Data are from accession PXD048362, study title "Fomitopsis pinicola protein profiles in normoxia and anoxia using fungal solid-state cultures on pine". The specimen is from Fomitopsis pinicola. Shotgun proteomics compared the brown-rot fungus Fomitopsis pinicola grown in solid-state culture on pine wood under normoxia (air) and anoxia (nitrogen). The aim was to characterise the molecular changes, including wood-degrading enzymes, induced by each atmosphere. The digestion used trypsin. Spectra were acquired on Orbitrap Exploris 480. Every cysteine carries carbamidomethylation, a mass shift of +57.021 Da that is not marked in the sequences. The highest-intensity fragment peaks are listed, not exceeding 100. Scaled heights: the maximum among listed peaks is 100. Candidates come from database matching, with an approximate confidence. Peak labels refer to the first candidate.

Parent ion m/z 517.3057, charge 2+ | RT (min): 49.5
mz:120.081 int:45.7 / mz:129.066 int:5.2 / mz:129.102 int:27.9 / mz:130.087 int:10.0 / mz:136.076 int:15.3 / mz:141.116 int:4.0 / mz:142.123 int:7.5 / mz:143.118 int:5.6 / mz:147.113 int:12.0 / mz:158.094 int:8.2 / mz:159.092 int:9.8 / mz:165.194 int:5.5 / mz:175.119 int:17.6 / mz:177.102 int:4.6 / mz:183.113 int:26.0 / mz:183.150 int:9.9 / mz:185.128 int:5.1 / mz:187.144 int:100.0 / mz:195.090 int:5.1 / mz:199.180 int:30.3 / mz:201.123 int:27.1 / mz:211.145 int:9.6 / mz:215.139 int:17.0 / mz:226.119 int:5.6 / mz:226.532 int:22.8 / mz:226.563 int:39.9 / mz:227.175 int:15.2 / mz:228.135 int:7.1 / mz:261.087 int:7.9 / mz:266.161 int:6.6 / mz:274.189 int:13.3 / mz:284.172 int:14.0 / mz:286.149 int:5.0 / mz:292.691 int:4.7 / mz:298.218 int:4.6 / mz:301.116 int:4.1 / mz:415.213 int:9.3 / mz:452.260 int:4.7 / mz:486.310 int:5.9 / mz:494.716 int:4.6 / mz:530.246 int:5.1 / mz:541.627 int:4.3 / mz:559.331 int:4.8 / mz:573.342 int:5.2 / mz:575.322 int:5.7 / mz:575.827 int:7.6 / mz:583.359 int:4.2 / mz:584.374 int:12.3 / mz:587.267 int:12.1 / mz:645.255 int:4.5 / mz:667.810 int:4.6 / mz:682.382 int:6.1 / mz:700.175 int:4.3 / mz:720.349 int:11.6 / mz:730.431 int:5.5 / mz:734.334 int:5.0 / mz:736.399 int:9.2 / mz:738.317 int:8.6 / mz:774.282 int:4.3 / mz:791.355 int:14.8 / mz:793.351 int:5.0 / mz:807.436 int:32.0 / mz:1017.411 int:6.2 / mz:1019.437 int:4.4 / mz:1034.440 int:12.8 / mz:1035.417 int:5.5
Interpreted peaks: y(1) 175.119 | y(4) 486.310 | y(5) 573.342 | y(6) 736.399 | y(7) 807.436 | b(2) 227.175 | b(3) 298.218 | y(1)-NH3 158.094 | a(2) 199.180 | immonium Y 136.076
Sequence: LLAYSPTLR - very high
Mods: none
Formula: C48H80N12O13
Matched intensity: 18%
Bonds covered: 5 of 8
Protein match: Pkinase-domain-containing protein (FOMPIDRAFT_1136959, S8DNV3)
Residues: 419-427
Observed mass: 1032.597 Da
Further peaks fit a co-eluting peptide: TLADINEGFGDMHK/3 at m/z 516.58, with y(1) 147.113 | b(2) 215.139 | y(2) 284.172 | y(3) 415.213 | y(6) 734.334 | y(7) 791.355 | y(9) 1034.440